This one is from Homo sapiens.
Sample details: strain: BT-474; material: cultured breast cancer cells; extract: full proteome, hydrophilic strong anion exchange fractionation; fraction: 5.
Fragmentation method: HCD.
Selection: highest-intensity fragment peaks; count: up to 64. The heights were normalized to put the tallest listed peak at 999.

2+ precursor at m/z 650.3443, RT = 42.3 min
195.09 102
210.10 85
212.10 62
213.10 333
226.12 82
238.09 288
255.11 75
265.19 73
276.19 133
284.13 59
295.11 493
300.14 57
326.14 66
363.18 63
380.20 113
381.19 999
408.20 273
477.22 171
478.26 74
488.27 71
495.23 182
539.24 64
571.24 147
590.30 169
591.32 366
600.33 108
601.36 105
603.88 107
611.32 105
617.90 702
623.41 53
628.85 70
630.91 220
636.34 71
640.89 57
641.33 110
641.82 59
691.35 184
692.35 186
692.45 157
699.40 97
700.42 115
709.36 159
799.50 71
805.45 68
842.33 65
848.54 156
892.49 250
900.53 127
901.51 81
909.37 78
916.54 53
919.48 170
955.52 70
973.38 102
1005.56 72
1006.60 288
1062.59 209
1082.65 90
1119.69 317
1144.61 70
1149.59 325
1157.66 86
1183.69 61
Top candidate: [Carbamyl]-GHGLSITPLPAGH, probability 0.99
Elemental formula: C57H90N18O17
Calculated mass: 1298.6731 Da
Precursor mass error: +0.7 ppm
Matched intensity: 50%
Protein match: Cleavage and polyadenylation specificity factor subunit 2 (CPSF2, Q9P2I0)
Location: 141-153
Measured neutral mass: 1298.674 Da
Marked peaks:
ion	m/z
y2-H2O	195.09
a2	210.10
y2	213.10
PAG internal	226.12
b2	238.09
y3	284.13
b3	295.11
y4-H2O	363.18
a4	380.20
y4	381.19
b4	408.20
b5-H2O	477.22
b5	495.23
b6-H2O	590.30
y6	591.32
y12 2+	600.33
parent-H2O 2+	641.33
parent-NH3 2+	641.82
b7-H2O	691.35
b7	709.36
y8	805.45
y9	892.49
y10	1005.56
y11	1062.59
b12	1144.61